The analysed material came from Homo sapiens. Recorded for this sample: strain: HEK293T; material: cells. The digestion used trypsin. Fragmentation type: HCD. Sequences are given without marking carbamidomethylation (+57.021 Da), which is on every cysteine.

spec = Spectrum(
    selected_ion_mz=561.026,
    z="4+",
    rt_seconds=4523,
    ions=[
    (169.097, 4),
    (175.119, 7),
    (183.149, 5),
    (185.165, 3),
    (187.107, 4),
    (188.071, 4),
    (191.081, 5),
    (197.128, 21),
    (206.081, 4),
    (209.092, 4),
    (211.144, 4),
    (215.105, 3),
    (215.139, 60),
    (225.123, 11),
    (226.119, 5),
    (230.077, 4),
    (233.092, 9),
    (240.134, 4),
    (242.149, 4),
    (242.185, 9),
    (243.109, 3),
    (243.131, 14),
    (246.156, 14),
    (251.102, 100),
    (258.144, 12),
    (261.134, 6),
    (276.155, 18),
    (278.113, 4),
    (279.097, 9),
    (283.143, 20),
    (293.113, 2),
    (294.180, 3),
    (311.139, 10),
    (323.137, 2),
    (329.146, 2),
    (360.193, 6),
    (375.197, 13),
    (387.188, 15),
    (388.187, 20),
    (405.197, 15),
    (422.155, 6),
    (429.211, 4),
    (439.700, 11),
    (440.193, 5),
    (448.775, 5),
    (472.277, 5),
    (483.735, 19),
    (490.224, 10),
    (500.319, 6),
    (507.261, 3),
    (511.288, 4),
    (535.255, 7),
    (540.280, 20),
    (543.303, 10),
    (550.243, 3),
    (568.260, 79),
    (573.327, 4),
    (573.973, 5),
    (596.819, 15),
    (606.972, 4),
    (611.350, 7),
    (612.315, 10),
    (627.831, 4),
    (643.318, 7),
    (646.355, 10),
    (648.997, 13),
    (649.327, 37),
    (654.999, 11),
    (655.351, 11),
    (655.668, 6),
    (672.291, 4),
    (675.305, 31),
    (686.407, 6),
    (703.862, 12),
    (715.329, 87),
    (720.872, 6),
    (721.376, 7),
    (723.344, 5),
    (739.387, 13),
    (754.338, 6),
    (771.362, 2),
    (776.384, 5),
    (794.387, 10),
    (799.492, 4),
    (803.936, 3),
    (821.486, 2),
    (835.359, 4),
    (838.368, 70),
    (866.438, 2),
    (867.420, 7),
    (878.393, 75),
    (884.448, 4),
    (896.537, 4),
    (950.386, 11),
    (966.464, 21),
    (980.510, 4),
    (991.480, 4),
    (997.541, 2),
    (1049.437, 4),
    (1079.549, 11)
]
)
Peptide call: DYQDNKADVILKYNADEAR (confidence 99%)
Calculated mass: 2240.0709 Da; Intensity explained: 35%; Bonds covered: 15 of 18; Neutral mass: 2240.075 Da
Ion assignments: {"y1+": 175.12, "y2+": 246.16, "a2+": 251.10, "b2+": 279.10, "y3+": 375.20, "int(DNKA)": 429.21, "y8++": 483.74, "y4+": 490.22, "y9++": 540.28, "y15+++": 573.97, "y10++": 596.82, "y16+++": 612.32, "y11++": 646.36, "y17+++": 655.00, "y6+": 675.31, "y12++": 703.86, "y13++": 739.39, "b7+": 835.36, "y7+": 838.37, "b15-H2O++": 867.42, "b8+": 950.39, "y8+": 966.46, "y9+": 1079.55}